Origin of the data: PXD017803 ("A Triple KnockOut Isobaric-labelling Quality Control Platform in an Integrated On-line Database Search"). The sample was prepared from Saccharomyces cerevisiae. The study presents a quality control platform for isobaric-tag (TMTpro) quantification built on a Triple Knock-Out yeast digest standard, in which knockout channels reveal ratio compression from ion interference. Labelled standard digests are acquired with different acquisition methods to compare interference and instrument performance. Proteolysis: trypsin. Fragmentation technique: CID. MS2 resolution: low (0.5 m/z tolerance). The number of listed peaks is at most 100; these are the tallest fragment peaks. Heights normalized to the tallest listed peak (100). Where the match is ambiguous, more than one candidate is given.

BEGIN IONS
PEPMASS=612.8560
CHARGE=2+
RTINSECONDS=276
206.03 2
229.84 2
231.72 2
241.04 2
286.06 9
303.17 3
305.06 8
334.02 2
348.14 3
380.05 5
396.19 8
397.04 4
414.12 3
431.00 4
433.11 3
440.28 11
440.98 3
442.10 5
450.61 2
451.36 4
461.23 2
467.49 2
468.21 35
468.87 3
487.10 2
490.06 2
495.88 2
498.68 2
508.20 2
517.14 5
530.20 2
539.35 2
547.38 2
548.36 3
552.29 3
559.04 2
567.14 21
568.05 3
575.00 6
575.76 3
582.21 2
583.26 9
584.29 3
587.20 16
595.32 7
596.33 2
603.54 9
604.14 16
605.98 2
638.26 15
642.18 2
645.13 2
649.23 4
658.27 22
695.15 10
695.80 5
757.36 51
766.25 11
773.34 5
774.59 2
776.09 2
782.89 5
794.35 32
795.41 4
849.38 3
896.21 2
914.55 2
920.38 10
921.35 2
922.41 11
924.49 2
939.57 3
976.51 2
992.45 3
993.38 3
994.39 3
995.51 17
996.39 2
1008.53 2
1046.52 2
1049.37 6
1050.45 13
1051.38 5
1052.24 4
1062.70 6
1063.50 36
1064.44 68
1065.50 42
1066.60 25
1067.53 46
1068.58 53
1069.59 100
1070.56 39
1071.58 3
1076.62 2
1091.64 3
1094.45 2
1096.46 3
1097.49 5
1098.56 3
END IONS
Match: (+304.21)-YVAGVQQR
Probability correct: 99%
PTMs: an iTRAQ 8-plex tag on the N-terminus | Molecular formula: C47[13C]7H89N16[15N]O15 | Monoisotopic mass: 1223.6929 Da | Intensity explained: 29% | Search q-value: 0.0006 | Protein match: Proteasome subunit alpha type-4 (PRE6, P40303) | Residues whose order the peaks leave open: none
Fragment ions: y2-NH3 at 286.06, y2 at 303.17, y3-NH3 at 414.12, a1 at 440.28, b1 at 468.21, y4 at 530.20, b2 at 567.14, b2 13C at 568.05, y5 at 587.20, precursor-H2O++ at 603.54, b3 at 638.26, y6 at 658.27, b4 at 695.15, y7 at 757.36, b5 at 794.35, b5 13C at 795.41, b6 at 922.41, b7 at 1050.45, b7 13C at 1051.38